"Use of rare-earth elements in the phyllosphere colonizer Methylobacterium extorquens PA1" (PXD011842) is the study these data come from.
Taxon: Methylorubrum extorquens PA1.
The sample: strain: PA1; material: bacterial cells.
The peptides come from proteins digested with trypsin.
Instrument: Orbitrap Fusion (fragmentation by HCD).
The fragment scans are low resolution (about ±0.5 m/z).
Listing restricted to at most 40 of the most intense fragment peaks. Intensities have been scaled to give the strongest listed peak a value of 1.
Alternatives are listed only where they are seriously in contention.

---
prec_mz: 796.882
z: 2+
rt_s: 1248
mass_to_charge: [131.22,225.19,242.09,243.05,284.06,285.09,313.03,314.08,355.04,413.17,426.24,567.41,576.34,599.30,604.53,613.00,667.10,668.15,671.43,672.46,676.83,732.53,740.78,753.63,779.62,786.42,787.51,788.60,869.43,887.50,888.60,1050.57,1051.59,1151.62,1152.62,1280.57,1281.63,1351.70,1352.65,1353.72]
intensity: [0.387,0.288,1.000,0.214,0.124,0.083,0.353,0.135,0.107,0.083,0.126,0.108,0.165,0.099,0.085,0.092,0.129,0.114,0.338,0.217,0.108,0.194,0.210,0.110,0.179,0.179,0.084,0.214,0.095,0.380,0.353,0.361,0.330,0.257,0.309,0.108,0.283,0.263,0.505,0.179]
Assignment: LQAETYTDGSTAAHK (confidence 99%)
Mods: none; Elemental formula: C67H105N19O26; Matched intensity: 45%; Bond coverage: 8 of 14; From protein: Catalase (katA, A0A1S1NVM4); Protein positions: 512-526; Neutral mass: 1591.749 Da
Marked peaks: b2-NH3 (225.19) | b2 (242.09) | y4 (426.24) | y11-H2O++ (567.41) | y11++ (576.34) | y7 (671.43) | y8 (786.42) | y8 M+1 (787.51) | y9-H2O (869.43) | y9 (887.50) | y10 (1050.57) | y11 (1151.62) | y12 (1280.57) | a13 (1281.63) | y13 (1351.70)